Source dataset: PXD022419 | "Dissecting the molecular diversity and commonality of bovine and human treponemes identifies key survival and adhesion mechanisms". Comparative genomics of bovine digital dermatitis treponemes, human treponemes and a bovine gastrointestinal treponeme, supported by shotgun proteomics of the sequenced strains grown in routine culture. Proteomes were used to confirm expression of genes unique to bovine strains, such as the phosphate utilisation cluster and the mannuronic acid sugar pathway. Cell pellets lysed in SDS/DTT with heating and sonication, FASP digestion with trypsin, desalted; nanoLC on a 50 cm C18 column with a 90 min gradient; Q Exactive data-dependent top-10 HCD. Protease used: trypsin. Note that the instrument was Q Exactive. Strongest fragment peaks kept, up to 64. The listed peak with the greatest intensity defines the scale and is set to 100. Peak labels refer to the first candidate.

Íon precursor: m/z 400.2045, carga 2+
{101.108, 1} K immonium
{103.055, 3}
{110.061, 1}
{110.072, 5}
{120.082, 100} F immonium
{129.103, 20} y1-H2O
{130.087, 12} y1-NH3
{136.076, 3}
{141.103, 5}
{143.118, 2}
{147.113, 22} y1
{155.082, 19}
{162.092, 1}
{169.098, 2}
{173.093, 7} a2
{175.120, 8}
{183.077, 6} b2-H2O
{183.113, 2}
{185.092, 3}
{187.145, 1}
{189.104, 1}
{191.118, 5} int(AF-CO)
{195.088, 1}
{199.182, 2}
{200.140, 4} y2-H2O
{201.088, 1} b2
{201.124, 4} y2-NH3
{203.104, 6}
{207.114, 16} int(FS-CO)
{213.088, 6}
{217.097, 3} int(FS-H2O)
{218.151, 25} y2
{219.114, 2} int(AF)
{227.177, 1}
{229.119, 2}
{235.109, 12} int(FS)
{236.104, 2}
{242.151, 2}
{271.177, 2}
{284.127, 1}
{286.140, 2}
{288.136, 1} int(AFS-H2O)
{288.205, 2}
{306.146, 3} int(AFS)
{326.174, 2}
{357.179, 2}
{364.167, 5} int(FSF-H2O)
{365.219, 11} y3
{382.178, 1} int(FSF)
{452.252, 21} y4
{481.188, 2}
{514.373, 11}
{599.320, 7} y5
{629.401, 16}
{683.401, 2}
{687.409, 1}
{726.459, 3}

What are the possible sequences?
EAFSFAK
Posterior probability: 99%

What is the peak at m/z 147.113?
It is y1 at m/z 147.113: the last residue (K), charge 1+.

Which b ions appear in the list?
b2.